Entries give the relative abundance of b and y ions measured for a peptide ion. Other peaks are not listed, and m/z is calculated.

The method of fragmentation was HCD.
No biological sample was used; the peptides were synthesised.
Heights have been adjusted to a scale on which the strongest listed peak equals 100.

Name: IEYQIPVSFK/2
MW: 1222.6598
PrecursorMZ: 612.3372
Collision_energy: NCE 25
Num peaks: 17
147.113 2 y1+
243.134 69 b2+
294.181 2 y2+
381.213 8 y3+
406.197 8 b3+
409.742 1 y7++
480.282 1 y4+
491.274 27 y8++
534.256 14 b4+
555.795 1 y9++
577.334 73 y5+
647.340 9 b5+
690.419 36 y6+
818.477 26 y7+
843.461 2 b7+
981.540 100 y8+
1110.583 20 y9+

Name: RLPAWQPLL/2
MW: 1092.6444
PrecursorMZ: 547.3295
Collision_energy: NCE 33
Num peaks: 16
132.102 3 y1+
245.186 8 y2+
270.192 5 b2+
312.684 19 b5++
342.239 29 y3+
367.245 1 b3+
376.714 15 b6++
425.240 6 b7++
438.282 26 b4+
470.297 1 y4+
481.782 1 b8++
624.362 26 b5+
752.420 100 b6+
824.466 1 y7+
849.473 1 b7+
962.557 4 b8+

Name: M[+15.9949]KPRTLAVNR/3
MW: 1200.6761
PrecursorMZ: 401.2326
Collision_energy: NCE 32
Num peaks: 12
175.119 21 y1+
276.138 1 b2+
289.162 3 y2+
388.230 5 y3+
415.254 3 y7++
459.267 12 y4+
463.780 100 y8++
527.828 7 y9++
529.292 2 b4+
572.352 3 y5+
673.399 5 y6+
829.500 2 y7+

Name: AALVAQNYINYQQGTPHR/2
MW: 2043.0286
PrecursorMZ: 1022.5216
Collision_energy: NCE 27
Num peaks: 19
175.119 25 y1+
256.166 61 b3+
355.234 32 b4+
409.231 100 y3+
426.271 19 b5+
567.300 24 y5+
695.358 18 y6+
823.417 32 y7+
831.436 19 b8+
845.408 27 y14++
894.942 15 y15++
951.484 12 y16++
986.480 23 y8+
1100.523 69 y9+
1213.607 50 y10+
1376.671 29 y11+
1490.714 39 y12+
1618.772 23 y13+
1689.809 42 y14+

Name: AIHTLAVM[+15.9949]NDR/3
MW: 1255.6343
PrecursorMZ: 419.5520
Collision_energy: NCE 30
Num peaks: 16
175.119 50 y1+
185.128 2 b2+
276.116 7 y4++
290.146 11 y2+
304.182 8 b6++
322.187 19 b3+
325.650 10 y5++
404.189 80 y3+
423.235 46 b4+
536.319 37 b5+
551.224 100 y4+
607.356 93 b6+
650.293 15 y5+
706.425 11 b7+
721.330 4 y6+
834.414 3 y7+